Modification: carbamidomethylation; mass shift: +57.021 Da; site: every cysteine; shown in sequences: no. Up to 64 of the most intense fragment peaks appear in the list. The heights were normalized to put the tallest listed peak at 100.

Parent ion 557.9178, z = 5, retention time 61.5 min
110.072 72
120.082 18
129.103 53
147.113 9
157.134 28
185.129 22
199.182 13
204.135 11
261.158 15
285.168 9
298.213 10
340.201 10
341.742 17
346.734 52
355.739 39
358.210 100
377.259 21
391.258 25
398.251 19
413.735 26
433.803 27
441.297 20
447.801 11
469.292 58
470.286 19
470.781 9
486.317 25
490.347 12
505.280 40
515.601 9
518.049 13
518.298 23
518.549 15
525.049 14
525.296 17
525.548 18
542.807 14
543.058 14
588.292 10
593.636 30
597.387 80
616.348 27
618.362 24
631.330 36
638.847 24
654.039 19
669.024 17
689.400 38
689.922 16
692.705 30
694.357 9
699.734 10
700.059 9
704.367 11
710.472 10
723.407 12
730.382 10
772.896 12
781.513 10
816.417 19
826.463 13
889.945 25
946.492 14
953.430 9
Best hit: RQLAKLAIIFSHMHAELHALFPGGK (confidence 99%)
Modifications: none | Calculated monoisotopic mass: 2784.5374 Da | Error: +5.5 ppm | Explained intensity: 78% | Backbone bonds with an ion: 21 of 24 | Stretches of unproven order: R1-Q2, H14-E16
Explained peaks: 358.21 (y4), 597.39 (b5), 110.07 (H immonium), 469.29 (b4), 129.10 (y1-H2O), 346.73 (b6-H2O++), 505.28 (y5), 355.74 (b6++), 689.40 (y7), 631.33 (y17+++), 593.64 (y16+++), 692.71 (y19+++), 157.13 (int. LA-CO), 616.35 (b16+++), 413.74 (y8++), 889.95 (y16++), 391.26 (b7++), 638.85 (y12++), 618.36 (y6), 185.13 (int. LA), 441.30 (a4), 398.25 (b3), 816.42 (y15++), 654.04 (b17+++), 120.08 (F immonium), 669.02 (y18+++), 689.92 (b12++), 261.16 (y3), 946.49 (y17++), 826.46 (y8), 723.41 (b19+++), 772.90 (y14++), 704.37 (y13++), 447.80 (b8++), 204.14 (y2), 781.51 (b7), 710.47 (b6), 699.73 (b18+++), 298.21 (int. LAI), 340.20 (y4-H2O), 515.60 (y14+++), 285.17 (b2), 147.11 (y1)

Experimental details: The sample is from Homo sapiens. Protease: trypsin. Fragmentation type: HCD.